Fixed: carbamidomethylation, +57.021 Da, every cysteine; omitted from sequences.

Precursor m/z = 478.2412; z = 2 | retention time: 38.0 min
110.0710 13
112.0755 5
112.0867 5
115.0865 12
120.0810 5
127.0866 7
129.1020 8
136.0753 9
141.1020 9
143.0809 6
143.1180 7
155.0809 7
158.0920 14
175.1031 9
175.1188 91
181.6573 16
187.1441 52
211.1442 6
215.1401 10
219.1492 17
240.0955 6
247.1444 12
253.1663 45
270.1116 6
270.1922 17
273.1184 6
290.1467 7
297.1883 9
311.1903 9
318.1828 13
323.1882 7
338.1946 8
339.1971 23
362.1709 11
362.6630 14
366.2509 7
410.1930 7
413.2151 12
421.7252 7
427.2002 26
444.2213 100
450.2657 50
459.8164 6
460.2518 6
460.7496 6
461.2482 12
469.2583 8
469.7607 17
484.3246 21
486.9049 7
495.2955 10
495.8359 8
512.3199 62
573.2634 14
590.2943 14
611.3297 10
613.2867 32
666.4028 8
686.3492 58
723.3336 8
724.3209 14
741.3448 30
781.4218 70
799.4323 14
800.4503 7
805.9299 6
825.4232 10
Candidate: TLQWHDR
ID confidence: high
Calculated mass: 954.4672 Da
Precursor error: +0.7 ppm
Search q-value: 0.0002
Protein: Thioesterase TesA (tesA, P9WQD5)
Location: 254-260
Residues whose order the peaks leave open: T1-L2
Fragment ions:
  110.07 imm. H
  112.09 imm. R-NH3
  158.09 y(1)-NH3
  175.12 y(1)
  187.14 a(2)
  215.14 b(2)
  273.12 y(2)-NH3
  290.15 y(2)
  362.17 y(5)-H2O++
  362.66 y(5)-NH3++
  427.20 y(3)
  613.29 y(4)
  723.33 y(5)-H2O
  724.32 y(5)-NH3
  741.34 y(5)

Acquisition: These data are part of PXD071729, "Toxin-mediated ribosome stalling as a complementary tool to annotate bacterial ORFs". Sample: Mycobacterium tuberculosis H37Rv. Enzyme used for proteolysis: trypsin. Data acquired on Orbitrap Eclipse.